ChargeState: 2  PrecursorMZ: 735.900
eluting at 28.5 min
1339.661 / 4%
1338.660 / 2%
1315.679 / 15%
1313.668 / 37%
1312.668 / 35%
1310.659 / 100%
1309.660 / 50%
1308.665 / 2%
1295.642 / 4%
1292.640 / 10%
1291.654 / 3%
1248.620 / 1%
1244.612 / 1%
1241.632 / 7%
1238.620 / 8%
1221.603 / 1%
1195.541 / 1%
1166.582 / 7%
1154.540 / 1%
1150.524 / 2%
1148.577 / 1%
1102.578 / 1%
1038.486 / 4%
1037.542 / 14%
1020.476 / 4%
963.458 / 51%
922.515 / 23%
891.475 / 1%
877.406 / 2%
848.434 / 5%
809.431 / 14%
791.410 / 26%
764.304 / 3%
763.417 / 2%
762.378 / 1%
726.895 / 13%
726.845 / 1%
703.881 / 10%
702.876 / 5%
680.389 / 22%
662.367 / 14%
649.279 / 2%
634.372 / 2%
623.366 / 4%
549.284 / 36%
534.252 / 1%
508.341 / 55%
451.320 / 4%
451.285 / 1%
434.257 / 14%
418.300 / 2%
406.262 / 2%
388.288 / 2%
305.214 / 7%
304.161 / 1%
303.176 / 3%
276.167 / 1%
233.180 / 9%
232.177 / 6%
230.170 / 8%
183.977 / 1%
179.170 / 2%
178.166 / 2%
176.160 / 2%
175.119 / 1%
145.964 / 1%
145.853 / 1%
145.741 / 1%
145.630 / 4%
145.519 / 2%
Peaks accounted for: {"intact tag": 305.214, "a1": 406.262, "b1": 434.257, "y1": 451.320, "y2": 508.341, "b2": 549.284, "y3": 623.366, "a3": 634.372, "b3": 662.367, "y4": 680.389, "precursor-H2O^2+": 726.895, "a4": 763.417, "b4": 791.410, "y5": 809.431, "b5": 848.434, "y6": 922.515, "b6": 963.458, "b7": 1020.476, "y7": 1037.542}
Sequence: [+304.2071]-EDIEGDGK[+304.2071] (0.99)
Modifications: a TMTpro tag on the N-terminus and a TMTpro tag on K8
Calculated mass: 1469.7859 Da
Matched intensity: 45%
Backbone bonds with an ion: 7 of 7
Source protein: Motile sperm domain-containing protein 2 (Mospd2, Q9CWP6)
Protein positions: 269-276
Protein's organism: Mus musculus
Measured neutral mass: 1469.785 Da

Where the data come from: Sample organism: Mus musculus. Proximity biotinylation with an Arl13b-TurboID knock-in mouse was used to map the proteome of primary cilia in brain and compare it with kidney cilia. Streptavidin-enriched biotinylated proteins from TurboID and control tissues were quantified by multiplexed TMTpro proteomics after high-pH fractionation. The enzyme used for digestion was trypsin. Dissociation method: HCD.